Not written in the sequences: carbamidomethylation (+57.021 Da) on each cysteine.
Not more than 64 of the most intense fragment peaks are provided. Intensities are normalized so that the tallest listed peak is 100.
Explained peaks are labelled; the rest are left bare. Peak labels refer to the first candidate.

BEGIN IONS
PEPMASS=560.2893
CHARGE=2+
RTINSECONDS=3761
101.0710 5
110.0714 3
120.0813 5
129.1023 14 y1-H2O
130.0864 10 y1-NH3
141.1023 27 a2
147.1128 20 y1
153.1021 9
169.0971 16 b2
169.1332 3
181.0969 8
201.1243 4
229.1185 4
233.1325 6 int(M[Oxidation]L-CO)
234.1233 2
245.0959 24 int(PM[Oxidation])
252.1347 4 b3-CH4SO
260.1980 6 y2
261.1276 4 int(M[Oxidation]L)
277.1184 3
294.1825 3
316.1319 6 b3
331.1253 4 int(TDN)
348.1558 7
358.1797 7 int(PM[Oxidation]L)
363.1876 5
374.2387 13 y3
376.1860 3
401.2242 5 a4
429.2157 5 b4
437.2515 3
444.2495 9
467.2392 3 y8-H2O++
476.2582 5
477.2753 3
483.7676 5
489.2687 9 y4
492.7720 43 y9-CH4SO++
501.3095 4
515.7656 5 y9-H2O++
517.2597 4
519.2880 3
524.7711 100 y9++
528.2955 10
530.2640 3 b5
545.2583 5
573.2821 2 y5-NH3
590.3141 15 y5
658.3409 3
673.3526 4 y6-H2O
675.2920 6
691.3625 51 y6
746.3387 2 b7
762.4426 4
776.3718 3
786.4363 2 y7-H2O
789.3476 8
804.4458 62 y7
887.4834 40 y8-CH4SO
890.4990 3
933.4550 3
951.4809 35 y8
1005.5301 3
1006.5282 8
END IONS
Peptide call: APM[Oxidation]LTTDNLK
How sure: firm
Calculated mass: 1118.5642 Da
Mass error: -0.1 ppm
Share of listed intensity explained: 78%
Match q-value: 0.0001
Source protein: Glycerol-3-phosphate dehydrogenase, mitochondrial (GUT2, P32191)
Protein positions: 202-211
Organism: Saccharomyces cerevisiae

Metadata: Sample species: Saccharomyces cerevisiae. Sample details: material: mitochondria. The proteins had been digested by trypsin. Which instrument? Orbitrap Exploris 480.